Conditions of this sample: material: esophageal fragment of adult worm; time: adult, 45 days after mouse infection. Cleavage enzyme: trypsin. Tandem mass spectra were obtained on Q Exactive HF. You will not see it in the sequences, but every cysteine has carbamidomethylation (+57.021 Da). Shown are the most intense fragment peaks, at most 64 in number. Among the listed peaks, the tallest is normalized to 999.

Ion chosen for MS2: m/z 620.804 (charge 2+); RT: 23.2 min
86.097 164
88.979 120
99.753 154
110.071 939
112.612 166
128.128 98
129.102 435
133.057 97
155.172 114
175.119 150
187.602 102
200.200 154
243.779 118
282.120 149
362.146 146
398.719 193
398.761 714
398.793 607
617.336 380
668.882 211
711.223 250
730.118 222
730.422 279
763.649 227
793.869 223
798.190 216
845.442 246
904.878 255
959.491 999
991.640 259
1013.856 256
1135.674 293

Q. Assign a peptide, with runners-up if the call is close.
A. SGHNDLSNIQR (confidence 99%)

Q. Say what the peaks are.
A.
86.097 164 Imm-L/I
88.979 120 none
99.753 154 none
110.071 939 Imm-H
112.612 166 none
128.128 98 none
129.102 435 none
133.057 97 none
155.172 114 none
175.119 150 y1
187.602 102 none
200.200 154 none
243.779 118 none
282.120 149 b3
362.146 146 none
398.719 193 none
398.761 714 none
398.793 607 none
617.336 380 y5
668.882 211 none
711.223 250 none
730.118 222 none
730.422 279 y6
763.649 227 none
793.869 223 none
798.190 216 none
845.442 246 y7
904.878 255 none
959.491 999 y8
991.640 259 none
1013.856 256 none
1135.674 293 none

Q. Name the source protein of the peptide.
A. HTH La-type RNA-binding domain-containing protein (A0A3Q0KII0), residues 18 to 28.

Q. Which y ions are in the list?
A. y1, y5, y6, y7 and y8.

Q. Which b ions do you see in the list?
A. b3.